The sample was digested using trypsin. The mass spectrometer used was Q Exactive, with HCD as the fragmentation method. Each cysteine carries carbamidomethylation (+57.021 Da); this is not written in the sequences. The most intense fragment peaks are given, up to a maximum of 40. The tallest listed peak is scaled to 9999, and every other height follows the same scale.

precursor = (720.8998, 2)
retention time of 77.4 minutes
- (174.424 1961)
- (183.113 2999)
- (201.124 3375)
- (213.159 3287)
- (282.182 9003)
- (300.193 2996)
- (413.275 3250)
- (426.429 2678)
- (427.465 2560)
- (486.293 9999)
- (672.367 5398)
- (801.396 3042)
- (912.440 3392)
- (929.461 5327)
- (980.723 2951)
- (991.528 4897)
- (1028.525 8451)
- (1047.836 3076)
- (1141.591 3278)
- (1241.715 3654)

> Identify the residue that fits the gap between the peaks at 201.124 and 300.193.
That is a gap of 99.069, so it matches valine (V) (residue mass 99.068).

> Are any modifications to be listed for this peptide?
No.

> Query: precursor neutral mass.
Multiplying (m/z − 1.00728) by 2 gives a neutral mass of 1439.785 Da.

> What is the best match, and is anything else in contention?
VTVIVQEGEPIEK (confident)

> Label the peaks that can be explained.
[(486.293, "y4"), (282.182, "b3-H2O"), (1028.525, "y9"), (672.367, "y6"), (929.461, "y8"), (912.440, "y8-NH3"), (201.124, "b2"), (213.159, "internal VI"), (413.275, "b4"), (801.396, "y7"), (183.113, "b2-H2O"), (300.193, "b3")]